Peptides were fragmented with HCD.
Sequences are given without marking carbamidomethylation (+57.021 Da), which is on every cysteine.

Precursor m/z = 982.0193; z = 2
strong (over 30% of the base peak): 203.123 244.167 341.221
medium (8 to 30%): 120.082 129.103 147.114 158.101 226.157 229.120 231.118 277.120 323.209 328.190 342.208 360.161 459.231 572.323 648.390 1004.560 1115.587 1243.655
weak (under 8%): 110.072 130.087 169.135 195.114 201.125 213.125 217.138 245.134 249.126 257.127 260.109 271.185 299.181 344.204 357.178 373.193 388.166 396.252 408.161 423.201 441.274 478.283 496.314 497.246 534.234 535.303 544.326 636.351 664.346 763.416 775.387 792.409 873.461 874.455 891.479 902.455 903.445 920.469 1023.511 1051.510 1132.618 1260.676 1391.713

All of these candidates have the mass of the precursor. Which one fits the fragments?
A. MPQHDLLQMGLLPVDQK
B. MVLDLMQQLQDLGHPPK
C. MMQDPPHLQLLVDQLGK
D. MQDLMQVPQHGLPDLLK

Answer: B
Matched b and y ions per candidate: 1 for A, 15 for B, 1 for C and 2 for D.

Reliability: secure, 99%
Fragment ions:
mz,ion
110.072,imm(H)
129.103,y1-H2O
130.087,y1-NH3
147.114,y1
195.114,internal-PP
201.125,internal-LD-CO
203.123,a2
217.138,internal-LM-CO
226.157,y2-H2O
229.120,internal-LD
231.118,b2
244.167,y2
245.134,internal-LM
257.127,internal-QQ
260.109,internal-MQ
323.209,y3-H2O
328.190,internal-VLD
341.221,y3
342.208,internal-LDL
344.204,b3
357.178,internal-LQD
360.161,internal-DLM
373.193,internal-LMQ
388.166,internal-MQQ
423.201,internal-DLGH
441.274,internal-VLDL
459.231,b4
478.283,y4
535.303,y5
648.390,y6
763.416,y7
873.461,y8-H2O
874.455,y8-NH3
891.479,y8
1004.560,y9
1115.587,y10-NH3
1132.618,y10
1243.655,y11-NH3
1260.676,y11
1391.713,y12